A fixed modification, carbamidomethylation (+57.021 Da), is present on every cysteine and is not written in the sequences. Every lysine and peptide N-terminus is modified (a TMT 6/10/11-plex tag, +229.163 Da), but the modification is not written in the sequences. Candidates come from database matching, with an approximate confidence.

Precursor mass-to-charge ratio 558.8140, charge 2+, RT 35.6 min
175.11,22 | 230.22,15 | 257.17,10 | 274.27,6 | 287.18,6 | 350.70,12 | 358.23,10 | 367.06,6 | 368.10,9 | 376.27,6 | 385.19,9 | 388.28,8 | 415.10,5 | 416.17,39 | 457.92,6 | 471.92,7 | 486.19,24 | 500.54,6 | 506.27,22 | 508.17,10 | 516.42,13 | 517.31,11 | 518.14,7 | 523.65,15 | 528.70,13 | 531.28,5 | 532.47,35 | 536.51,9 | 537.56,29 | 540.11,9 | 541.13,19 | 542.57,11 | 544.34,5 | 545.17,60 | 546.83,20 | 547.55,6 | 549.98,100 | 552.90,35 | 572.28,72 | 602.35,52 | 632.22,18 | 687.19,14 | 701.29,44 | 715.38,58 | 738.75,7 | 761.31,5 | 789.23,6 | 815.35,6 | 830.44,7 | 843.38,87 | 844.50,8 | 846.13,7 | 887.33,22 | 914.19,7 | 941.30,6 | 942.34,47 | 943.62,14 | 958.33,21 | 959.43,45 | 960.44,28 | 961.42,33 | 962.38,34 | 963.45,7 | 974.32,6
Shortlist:
  GEEGIQVR: 99%
Elemental formula: C44[13C]4H82N13[15N]O16 | Calculated monoisotopic mass: 1115.6138 Da | Precursor mass error: -0.3 ppm | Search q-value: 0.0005 | Neutral mass: 1115.613 Da | Order not shown by the fragments: none
Peak assignments:
| m/z | ion |
|---|---|
| 175.11 | y1 |
| 274.27 | y2 |
| 572.28 | y5 |
| 701.29 | y6 |
| 830.44 | y7 |
| 287.18 | b1 |
| 416.17 | b2 |
| 545.17 | b3 |
| 602.35 | b4 |
| 715.38 | b5 |
| 843.38 | b6 |
| 942.34 | b7 |
| 257.17 | y2-NH3 |
| 385.19 | y3-NH3 |
| 388.28 | a2 |
| 815.35 | a6 |
| 549.98 | p-H2O^2 |
| 844.50 | b6 isotope |

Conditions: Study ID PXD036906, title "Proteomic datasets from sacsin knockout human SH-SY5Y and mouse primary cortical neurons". Sampled organism(s): Mus musculus. enzyme=trypsin. Fragmentation was carried out by CID. Fragment masses are of low resolution, good to about 0.5 m/z.